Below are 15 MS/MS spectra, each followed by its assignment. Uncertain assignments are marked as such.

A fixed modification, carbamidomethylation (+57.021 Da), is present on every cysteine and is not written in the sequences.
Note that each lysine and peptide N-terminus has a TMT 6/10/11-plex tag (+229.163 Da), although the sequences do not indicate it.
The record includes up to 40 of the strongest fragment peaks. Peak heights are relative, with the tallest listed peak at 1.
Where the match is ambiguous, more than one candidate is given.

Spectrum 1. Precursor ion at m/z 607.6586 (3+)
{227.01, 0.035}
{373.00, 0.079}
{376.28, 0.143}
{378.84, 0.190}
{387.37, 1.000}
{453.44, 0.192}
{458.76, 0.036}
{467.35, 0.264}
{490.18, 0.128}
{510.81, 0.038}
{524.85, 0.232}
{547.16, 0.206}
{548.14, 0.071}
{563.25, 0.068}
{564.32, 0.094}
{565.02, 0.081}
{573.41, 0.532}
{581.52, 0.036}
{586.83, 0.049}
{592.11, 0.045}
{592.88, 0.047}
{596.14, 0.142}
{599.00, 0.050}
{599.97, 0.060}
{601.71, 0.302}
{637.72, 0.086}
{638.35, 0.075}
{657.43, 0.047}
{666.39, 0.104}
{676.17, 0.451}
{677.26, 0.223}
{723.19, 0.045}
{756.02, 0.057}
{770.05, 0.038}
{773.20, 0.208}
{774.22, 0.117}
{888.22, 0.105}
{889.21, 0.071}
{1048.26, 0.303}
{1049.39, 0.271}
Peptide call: VAYLPDCPEGNK (secure, 99%)
Share of listed intensity explained: 70%; Source protein: Probable E3 ubiquitin-protein ligase DTX3 (Dtx3, Q80V91); Observed mass: 1819.954 Da
Matched peaks: {"y1": 376.28, "y5 2+ or b5 2+": 387.37, "y6 2+": 467.35, "y2": 490.18, "b7 2+ or y7 2+": 524.85, "y3": 547.16, "y3 isotope": 548.14, "b3": 563.25, "b8-H2O 2+ or y8-H2O 2+": 564.32, "y8 2+ or b8 2+": 573.41, "parent-H2O 3+": 601.71, "b9 2+": 637.72, "b10 2+": 666.39, "y4 or b4": 676.17, "b11 2+": 723.19, "y5 or b5": 773.20, "b6": 888.22, "b6 isotope": 889.21, "y7 or b7": 1048.26}

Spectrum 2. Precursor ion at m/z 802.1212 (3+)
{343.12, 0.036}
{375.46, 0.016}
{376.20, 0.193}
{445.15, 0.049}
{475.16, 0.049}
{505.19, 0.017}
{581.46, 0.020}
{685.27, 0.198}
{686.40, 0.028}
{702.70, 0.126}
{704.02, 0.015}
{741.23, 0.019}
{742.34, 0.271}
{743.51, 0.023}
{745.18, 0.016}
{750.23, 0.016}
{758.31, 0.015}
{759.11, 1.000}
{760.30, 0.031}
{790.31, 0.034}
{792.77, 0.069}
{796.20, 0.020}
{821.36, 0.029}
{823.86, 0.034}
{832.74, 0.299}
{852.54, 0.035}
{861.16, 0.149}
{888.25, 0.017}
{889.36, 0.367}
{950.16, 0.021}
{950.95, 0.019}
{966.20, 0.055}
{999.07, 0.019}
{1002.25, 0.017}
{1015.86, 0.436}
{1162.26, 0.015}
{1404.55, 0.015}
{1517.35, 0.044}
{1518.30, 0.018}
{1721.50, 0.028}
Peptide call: SPVFIAQVGQDLVSQTEK (uncertain, 60%)
Observed mass: 2403.342 Da
Matched peaks: {"y1": 376.20, "b13 2+": 792.77, "parent-H2O 3+": 796.20, "y5": 821.36}

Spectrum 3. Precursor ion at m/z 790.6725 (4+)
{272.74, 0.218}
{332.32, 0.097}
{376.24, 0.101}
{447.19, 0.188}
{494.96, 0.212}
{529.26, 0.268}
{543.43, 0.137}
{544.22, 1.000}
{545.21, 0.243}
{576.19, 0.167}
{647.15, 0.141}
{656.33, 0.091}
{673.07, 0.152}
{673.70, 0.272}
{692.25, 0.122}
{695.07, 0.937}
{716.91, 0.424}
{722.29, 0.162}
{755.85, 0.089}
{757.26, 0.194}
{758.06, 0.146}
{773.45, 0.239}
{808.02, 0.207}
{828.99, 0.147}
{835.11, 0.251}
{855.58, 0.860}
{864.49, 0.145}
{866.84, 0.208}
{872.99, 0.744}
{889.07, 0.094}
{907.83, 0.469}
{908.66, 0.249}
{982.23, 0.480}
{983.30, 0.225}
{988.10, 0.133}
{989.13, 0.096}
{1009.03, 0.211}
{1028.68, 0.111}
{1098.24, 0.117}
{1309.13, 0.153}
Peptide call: SVPLTTASEAVEVTLSDSGGQEDLPAK (probable, 90%)
Share of listed intensity explained: 45%; Source protein: Transforming acidic coiled-coil-containing protein 2 (Tacc2, Q9JJG0); Observed mass: 3158.661 Da
Matched peaks: {"y3 2+": 272.74, "y1": 376.24, "y2": 447.19, "y3": 544.22, "y3 isotope": 545.21, "y12 2+": 716.91, "b13 2+": 757.26, "y13 2+": 773.45, "b14 2+": 808.02, "b15-H2O 2+": 855.58, "b15 2+ or y15-H2O 2+": 864.49, "b16 2+": 907.83, "b18 2+": 1009.03, "b19-H2O 2+": 1028.68, "b24 2+": 1309.13}

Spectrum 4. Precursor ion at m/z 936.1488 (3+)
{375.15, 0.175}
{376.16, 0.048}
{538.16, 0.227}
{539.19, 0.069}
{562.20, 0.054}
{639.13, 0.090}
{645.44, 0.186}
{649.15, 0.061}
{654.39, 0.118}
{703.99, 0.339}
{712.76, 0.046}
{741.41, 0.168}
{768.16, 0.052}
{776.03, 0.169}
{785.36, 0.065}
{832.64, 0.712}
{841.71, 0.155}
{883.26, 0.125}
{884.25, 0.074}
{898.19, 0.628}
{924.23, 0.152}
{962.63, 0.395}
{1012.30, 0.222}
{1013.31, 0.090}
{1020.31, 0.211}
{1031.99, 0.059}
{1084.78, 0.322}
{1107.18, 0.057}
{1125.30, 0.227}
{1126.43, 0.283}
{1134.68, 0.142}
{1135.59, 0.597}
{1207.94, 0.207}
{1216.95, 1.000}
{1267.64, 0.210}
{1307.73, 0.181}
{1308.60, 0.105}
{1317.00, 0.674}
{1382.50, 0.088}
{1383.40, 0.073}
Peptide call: HNVDDSLLTTVGSLLEDETYTVR (secure, 99%)
Share of listed intensity explained: 72%; Source protein: Receptor-type tyrosine-protein phosphatase S (Ptprs, B0V2N1); Observed mass: 2805.425 Da
Matched peaks: {"y3": 375.15, "y3 isotope": 376.16, "y4": 538.16, "y4 isotope": 539.19, "y5": 639.13, "y11-H2O 2+ or b10-H2O 2+": 654.39, "b11-H2O 2+": 703.99, "b11 2+": 712.76, "y13 2+ or b12 2+": 741.41, "y6": 768.16, "b13-H2O 2+": 776.03, "b13 2+": 785.36, "y7": 883.26, "y7 isotope": 884.25, "b15 2+": 898.19, "b16 2+": 962.63, "y8": 1012.30, "y8 isotope": 1013.31, "b17 2+": 1020.31, "b18 2+": 1084.78, "y9": 1125.30, "b19-NH3 2+ or b19-H2O 2+": 1126.43, "b20-NH3 2+ or b20-H2O 2+": 1207.94, "b20 2+": 1216.95, "b22-H2O 2+": 1307.73, "b22 2+": 1317.00, "y12": 1382.50, "y12 isotope": 1383.40}

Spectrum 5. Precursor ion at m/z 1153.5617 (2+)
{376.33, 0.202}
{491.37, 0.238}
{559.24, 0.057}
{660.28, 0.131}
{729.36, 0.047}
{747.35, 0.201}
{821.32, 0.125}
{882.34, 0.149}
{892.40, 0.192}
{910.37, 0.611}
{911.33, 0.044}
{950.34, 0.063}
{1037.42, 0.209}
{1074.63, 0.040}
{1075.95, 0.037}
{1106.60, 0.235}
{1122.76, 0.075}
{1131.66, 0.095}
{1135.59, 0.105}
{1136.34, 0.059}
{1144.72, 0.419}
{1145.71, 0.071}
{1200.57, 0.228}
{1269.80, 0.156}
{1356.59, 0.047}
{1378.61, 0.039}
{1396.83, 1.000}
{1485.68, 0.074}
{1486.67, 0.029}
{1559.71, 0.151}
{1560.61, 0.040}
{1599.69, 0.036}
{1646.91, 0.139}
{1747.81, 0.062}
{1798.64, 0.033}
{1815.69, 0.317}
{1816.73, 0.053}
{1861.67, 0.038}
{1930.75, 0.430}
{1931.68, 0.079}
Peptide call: SQNTSYPVYSENTDDK (secure, 99%)
Share of listed intensity explained: 92%; Source protein: Adenomatous polyposis coli protein (Apc, Q61315); Observed mass: 2305.109 Da
Matched peaks: {"y1": 376.33, "y2": 491.37, "b3": 559.24, "b4": 660.28, "b5-H2O": 729.36, "b5": 747.35, "y5": 821.32, "a6": 882.34, "b6-H2O": 892.40, "b6": 910.37, "b6 isotope": 911.33, "y6": 950.34, "y7": 1037.42, "b8": 1106.60, "parent-H2O 2+": 1144.72, "y8": 1200.57, "b9": 1269.80, "b10": 1356.59, "y10-H2O": 1378.61, "y10": 1396.83, "b11": 1485.68, "b11 isotope": 1486.67, "y11": 1559.71, "y11 isotope": 1560.61, "b12": 1599.69, "y12": 1646.91, "y13": 1747.81, "b14-NH3": 1798.64, "b14": 1815.69, "b14 isotope": 1816.73, "y14": 1861.67, "b15": 1930.75, "b15 isotope": 1931.68}

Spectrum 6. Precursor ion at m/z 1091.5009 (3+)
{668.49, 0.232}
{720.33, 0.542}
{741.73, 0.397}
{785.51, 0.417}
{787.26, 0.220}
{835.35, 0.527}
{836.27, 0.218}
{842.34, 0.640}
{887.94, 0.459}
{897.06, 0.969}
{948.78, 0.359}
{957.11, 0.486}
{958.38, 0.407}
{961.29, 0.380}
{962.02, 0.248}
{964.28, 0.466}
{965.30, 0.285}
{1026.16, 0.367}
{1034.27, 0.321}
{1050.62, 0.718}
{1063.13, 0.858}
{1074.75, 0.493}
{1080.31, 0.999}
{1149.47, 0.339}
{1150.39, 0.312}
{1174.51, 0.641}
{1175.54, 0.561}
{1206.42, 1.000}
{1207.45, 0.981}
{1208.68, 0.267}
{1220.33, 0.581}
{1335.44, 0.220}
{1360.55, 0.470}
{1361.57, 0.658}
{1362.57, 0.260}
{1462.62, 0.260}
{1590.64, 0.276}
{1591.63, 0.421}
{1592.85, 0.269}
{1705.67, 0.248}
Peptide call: AVNVSEESEWTENSFQGGQEDGGDDK (probable, 90%)
Share of listed intensity explained: 40%; Source protein: Protein phosphatase 1E (Ppm1e, Q80TL0); Observed mass: 3271.481 Da
Matched peaks: {"y5": 720.33, "y6": 835.35, "y6 isotope": 836.27, "y14 2+": 842.34, "y16 2+": 957.11, "b7": 958.38, "y7": 964.28, "y7 isotope": 965.30, "b16 2+": 1034.27, "y9": 1149.47, "y9 isotope": 1150.39, "b9": 1174.51, "b9 isotope": 1175.54, "y10": 1206.42, "b10": 1360.55, "b12": 1590.64}

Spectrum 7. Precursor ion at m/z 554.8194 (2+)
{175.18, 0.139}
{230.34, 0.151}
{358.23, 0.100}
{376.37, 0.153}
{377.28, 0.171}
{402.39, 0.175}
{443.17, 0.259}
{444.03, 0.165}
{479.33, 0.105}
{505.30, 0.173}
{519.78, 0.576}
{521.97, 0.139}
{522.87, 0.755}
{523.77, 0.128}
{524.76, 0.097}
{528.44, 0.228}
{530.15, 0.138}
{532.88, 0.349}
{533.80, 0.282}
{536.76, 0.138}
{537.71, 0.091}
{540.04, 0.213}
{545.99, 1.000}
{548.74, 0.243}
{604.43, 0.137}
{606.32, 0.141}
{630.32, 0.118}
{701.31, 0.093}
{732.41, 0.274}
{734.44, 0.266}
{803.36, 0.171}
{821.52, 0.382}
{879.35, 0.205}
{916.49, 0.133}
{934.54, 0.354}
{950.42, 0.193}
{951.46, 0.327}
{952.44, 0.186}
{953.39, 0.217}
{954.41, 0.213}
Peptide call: FQTQSLR (secure, 99%)
Share of listed intensity explained: 37%; Source protein: Multiple C2 and transmembrane domain-containing protein 1 (Mctp1, E9PV86); Observed mass: 1107.624 Da
Matched peaks: {"y1": 175.18, "y3-NH3": 358.23, "b1": 377.28, "b2": 505.30, "parent-H2O 2+": 545.99, "y5": 604.43, "b3": 606.32, "y6": 732.41, "b4": 734.44, "b5-H2O": 803.36, "b5": 821.52, "b6-H2O": 916.49, "b6": 934.54}

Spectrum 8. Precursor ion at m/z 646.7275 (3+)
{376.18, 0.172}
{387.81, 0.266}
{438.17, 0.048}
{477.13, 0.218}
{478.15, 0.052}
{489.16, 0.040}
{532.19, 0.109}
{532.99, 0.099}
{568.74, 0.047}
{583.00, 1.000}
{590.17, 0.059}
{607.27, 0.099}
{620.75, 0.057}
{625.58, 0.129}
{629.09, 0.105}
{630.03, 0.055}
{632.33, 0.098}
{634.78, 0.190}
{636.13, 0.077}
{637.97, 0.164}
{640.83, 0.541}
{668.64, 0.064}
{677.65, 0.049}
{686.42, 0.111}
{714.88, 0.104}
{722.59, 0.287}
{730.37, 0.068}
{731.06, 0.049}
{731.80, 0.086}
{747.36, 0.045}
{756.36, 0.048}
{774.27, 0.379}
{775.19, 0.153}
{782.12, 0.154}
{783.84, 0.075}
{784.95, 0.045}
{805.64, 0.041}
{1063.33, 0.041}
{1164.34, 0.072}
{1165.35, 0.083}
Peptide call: GLPDAPLGLTPSLTK (probable, 90%)
Share of listed intensity explained: 65%; Source protein: Protein Wiz (Wiz, O88286); Observed mass: 1937.161 Da
Matched peaks: {"y1": 376.18, "y5 2+": 387.81, "y2": 477.13, "y2 isotope": 478.15, "b9 2+": 532.19, "b10 2+": 583.00, "y3": 590.17, "parent-H2O 3+": 640.83, "b13-H2O 2+": 722.59, "b13 2+": 731.80, "y5-H2O": 756.36, "y5": 774.27, "y5 isotope": 775.19, "b14 2+": 782.12, "b9": 1063.33, "b10": 1164.34}

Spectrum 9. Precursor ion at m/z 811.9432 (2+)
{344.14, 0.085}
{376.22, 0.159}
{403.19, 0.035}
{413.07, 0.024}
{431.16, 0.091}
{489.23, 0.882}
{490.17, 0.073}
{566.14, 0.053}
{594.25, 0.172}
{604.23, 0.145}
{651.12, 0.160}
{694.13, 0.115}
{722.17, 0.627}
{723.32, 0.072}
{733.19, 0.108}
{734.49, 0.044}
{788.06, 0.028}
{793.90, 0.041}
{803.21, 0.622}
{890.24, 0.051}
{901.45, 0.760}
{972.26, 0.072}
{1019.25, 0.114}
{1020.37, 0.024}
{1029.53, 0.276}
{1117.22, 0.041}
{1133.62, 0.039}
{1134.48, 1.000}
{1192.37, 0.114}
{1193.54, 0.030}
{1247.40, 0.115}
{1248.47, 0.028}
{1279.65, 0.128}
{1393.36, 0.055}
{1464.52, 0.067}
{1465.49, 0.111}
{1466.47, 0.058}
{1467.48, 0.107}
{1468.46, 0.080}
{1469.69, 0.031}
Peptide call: NSYGAPAEDIK (secure, 99%)
Share of listed intensity explained: 89%; Source protein: Catenin delta-2 (Ctnnd2, O35927); Observed mass: 1621.872 Da
Matched peaks: {"b1": 344.14, "y1": 376.22, "a2": 403.19, "b2-H2O": 413.07, "b2": 431.16, "y2": 489.23, "y2 isotope": 490.17, "a3": 566.14, "b3": 594.25, "y3": 604.23, "b4": 651.12, "b5": 722.17, "b5 isotope": 723.32, "y4": 733.19, "parent-H2O 2+": 803.21, "b7": 890.24, "y6": 901.45, "y7": 972.26, "b8": 1019.25, "b8 isotope": 1020.37, "y8": 1029.53, "b9-NH3": 1117.22, "b9": 1134.48, "y9": 1192.37, "y9 isotope": 1193.54, "b10": 1247.40, "b10 isotope": 1248.47, "y10": 1279.65}

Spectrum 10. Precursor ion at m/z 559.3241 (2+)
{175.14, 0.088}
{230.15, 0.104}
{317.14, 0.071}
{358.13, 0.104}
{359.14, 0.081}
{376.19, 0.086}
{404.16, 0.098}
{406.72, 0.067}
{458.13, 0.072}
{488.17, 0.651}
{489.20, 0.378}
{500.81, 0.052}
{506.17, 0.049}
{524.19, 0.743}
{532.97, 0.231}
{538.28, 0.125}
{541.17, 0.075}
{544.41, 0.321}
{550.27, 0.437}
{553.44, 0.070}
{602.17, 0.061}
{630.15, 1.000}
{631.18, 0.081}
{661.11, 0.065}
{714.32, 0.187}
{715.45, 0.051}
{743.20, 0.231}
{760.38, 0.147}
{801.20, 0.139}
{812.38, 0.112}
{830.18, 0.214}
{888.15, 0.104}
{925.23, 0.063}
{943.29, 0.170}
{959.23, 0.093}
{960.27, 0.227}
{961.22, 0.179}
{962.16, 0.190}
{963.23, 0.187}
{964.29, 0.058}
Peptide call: SSPEISLR (secure, 99%)
Share of listed intensity explained: 52%; Source protein: Bridge-like lipid transfer protein family member 3B (Bltp3b, A2RSJ4); Observed mass: 1116.634 Da
Matched peaks: {"y1": 175.14, "b1": 317.14, "y3-NH3 or y6 2+": 358.13, "a2": 376.19, "b2": 404.16, "y4": 488.17, "parent-H2O 2+": 550.27, "a4": 602.17, "b4": 630.15, "b4 isotope": 631.18, "y6": 714.32, "y6 isotope": 715.45, "b5": 743.20, "y7": 801.20, "b6-H2O": 812.38, "b6": 830.18, "b7-H2O": 925.23, "b7": 943.29}

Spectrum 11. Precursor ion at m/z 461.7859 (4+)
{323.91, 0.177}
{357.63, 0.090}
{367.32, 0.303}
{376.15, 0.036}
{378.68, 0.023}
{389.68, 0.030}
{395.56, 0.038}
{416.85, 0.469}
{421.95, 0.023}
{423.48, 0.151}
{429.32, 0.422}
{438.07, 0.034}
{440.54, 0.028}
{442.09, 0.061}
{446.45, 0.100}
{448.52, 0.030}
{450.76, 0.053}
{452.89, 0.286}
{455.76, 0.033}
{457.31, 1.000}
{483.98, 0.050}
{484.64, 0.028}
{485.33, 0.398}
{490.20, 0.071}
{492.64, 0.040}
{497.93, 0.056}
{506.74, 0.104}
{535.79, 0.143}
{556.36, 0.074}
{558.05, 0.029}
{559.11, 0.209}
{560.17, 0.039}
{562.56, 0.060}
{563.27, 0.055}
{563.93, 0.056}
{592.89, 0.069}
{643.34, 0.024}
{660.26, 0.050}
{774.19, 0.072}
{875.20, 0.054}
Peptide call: SLETNTHVKK (secure, 99%)
Share of listed intensity explained: 74%; Source protein: Tropomodulin-2 (Tmod2, Q9JKK7); Observed mass: 1843.114 Da
Matched peaks: {"y5 3+": 357.63, "y2 2+": 367.32, "y1": 376.15, "y3 2+": 416.85, "y7-H2O 3+ or y7-NH3 3+": 423.48, "y7 3+ or b6-H2O 2+": 429.32, "b6 2+": 438.07, "parent-H2O 4+": 457.31, "y4 2+": 485.33, "b7 2+": 506.74, "y5 2+": 535.79, "b8 2+": 556.36, "b3": 559.11, "b3 isotope": 560.17, "y6 2+": 592.89, "y7 2+": 643.34, "b4": 660.26, "b5": 774.19, "b6": 875.20}

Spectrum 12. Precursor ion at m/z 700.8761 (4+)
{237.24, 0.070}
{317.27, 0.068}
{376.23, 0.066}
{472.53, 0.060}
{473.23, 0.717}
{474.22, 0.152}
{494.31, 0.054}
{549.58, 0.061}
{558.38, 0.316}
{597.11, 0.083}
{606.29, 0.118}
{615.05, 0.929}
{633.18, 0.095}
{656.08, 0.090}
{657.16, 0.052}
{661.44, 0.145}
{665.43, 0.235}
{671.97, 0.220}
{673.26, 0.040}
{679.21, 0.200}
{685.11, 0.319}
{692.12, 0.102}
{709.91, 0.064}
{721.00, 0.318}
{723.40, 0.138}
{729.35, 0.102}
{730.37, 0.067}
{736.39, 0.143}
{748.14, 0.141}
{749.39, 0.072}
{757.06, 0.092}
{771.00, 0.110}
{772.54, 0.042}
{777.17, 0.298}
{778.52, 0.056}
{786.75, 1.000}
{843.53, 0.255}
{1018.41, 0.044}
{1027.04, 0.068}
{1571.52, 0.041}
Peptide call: TLDLSNNQLTEIPAELADCPK (probable, 90%)
Share of listed intensity explained: 60%; Source protein: Leucine-rich repeat-containing protein 47 (Lrrc47, Q505F5); Observed mass: 2799.475 Da
Matched peaks: {"y2 2+": 237.24, "y3 2+": 317.27, "y1": 376.23, "y2": 473.23, "y2 isotope": 474.22, "b7 2+": 494.31, "b8 2+": 558.38, "y3": 633.18, "b10-H2O 2+": 656.08, "b10 2+": 665.43, "y10 2+": 671.97, "b11-H2O 2+": 721.00, "y11 2+": 736.39, "y4": 748.14, "b12-H2O 2+": 777.17, "y12 2+ or b12 2+": 786.75, "y13 2+": 843.53, "b17 2+": 1027.04, "b12": 1571.52}

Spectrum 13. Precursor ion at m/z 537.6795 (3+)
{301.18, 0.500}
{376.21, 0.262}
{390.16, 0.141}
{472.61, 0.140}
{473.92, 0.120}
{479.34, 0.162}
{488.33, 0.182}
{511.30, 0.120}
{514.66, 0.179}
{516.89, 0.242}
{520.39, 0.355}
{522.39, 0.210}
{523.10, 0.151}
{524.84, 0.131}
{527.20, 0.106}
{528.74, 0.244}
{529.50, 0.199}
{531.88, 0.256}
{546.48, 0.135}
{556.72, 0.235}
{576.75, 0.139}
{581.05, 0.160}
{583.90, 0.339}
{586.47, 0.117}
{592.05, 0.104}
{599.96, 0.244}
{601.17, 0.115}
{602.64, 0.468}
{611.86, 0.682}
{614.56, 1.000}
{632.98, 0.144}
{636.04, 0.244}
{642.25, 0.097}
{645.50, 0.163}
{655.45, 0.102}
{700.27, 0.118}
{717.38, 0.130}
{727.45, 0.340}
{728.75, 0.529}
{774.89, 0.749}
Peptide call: KWTTFLK (favoured, 80%)
Observed mass: 1610.017 Da
Matched peaks: {"y1": 376.21, "b4 2+": 488.33, "parent-H2O 3+": 531.88}

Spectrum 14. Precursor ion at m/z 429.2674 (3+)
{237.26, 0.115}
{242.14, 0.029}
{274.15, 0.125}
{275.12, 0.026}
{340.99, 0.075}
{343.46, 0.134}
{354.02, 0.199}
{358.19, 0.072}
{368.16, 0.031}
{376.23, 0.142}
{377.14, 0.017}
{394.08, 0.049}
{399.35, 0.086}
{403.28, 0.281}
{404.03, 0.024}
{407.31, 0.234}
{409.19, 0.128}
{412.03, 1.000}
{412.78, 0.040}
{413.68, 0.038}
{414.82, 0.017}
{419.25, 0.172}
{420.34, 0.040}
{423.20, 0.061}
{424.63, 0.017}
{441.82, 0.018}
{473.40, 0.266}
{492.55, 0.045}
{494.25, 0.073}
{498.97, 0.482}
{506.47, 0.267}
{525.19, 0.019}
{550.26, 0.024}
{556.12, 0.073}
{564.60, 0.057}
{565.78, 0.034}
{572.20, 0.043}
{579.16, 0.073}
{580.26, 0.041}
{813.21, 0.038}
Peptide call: DGALVQPK (uncertain, 45%); QQEVVPK (outside chance, 10%)
Observed mass: 1284.780 Da
Matched peaks, assuming the first: {"y2 2+ or b3 2+": 237.26, "b5 2+": 343.46, "y1": 376.23, "y1 isotope": 377.14, "y5 2+ or b6 2+": 407.31, "y2 or b3": 473.40}

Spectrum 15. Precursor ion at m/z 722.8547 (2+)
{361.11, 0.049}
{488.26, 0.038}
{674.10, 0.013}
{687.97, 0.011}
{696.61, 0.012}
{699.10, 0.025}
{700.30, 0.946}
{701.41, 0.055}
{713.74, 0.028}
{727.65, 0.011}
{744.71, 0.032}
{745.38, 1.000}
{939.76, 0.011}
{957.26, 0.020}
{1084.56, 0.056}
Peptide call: SGNPDPGTEWR (probable, 90%)
Share of listed intensity explained: 94%; Source protein: Serine/threonine-protein kinase LMTK3 (Lmtk3, Q5XJV6); Observed mass: 1443.695 Da
Matched peaks: {"y2": 361.11, "b3": 488.26, "b5": 700.30, "b5 isotope": 701.41, "parent-H2O 2+": 713.74, "y6": 745.38, "b9": 1084.56}

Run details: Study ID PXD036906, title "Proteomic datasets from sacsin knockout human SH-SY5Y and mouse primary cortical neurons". The sample derives from Mus musculus. Enzyme: trypsin. MS2 fragmentation method: CID. Fragment masses are of low resolution, good to about 0.5 m/z.